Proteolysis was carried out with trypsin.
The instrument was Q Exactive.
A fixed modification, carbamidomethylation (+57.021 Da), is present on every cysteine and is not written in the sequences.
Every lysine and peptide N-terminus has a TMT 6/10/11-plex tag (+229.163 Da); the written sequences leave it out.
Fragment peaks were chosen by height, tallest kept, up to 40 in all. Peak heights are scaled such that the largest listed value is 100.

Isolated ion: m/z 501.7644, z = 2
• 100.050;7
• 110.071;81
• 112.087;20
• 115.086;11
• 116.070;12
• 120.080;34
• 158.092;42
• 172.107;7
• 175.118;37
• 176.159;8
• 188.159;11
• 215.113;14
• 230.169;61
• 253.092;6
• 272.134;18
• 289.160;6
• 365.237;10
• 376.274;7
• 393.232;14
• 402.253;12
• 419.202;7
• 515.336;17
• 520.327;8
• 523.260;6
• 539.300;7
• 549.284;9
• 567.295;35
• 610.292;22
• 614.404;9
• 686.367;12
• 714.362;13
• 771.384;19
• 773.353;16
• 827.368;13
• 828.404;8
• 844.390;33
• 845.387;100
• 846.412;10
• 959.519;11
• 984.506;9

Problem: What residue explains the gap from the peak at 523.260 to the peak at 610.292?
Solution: The gap comes to 87.032. The residue that fits is serine (S), residue mass 87.032.

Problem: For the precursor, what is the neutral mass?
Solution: It comes to 1001.514 Da, via (m/z − 1.00728) × 2.

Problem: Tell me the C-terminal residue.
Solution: That is arginine (R).

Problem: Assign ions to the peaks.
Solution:
ion	m/z
y1 +R	175.118
y3 +GG	289.160
y5 +SF	523.260
y6 +S	610.292
b1 +Y	393.232
b3 +SS	567.295
b4 +F	714.362
b5 +G	771.384
b6 +G	828.404
y1-NH3	158.092
y2-NH3	215.113
y3-NH3	272.134
y4-NH3	419.202
b3-H2O	549.284
a1	365.237
a3	539.300
a4	686.367
imm. R-NH3	112.087
imm. F	120.080
tag ion	230.169

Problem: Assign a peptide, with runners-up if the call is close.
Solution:
- YSSFGGR (0.99)

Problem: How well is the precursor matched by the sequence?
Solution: m/z (calc) = 501.7639; error = +0.9 ppm.

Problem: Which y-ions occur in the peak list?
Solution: y1, y3, y5 and y6.